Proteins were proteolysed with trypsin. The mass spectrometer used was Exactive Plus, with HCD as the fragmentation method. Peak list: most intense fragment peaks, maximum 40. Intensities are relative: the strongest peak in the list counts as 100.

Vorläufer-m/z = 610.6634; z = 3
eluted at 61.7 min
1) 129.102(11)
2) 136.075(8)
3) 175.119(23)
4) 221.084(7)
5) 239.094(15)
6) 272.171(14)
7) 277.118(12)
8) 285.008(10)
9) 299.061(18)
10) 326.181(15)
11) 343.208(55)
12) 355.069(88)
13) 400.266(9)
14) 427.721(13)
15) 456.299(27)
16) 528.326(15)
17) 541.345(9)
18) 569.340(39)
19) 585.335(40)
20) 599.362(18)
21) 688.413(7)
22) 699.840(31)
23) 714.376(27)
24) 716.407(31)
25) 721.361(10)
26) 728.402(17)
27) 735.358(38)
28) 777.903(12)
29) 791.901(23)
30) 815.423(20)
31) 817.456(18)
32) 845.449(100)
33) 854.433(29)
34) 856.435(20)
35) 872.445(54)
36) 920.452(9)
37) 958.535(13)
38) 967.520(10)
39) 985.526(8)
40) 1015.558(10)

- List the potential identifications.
  ARDLIFEIGTEEIPAR, probability 0.99

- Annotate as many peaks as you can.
  845.45 = b7, 343.21 = y3, 872.45 = y8, 585.34 = y5, 569.34 = b5, 716.41 = b6, 854.43 = y8-H2O, 714.38 = y6, 175.12 = y1, 815.42 = y7, 817.46 = a7, 326.18 = y3-NH3, 427.72 = y8-H2O++, 958.54 = b8, 277.12 = internal-FE, 967.52 = y9-H2O, 1015.56 = b9, 541.35 = a5, 985.53 = y9, 688.41 = a6

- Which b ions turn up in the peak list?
  b5, b6, b7, b8 and b9.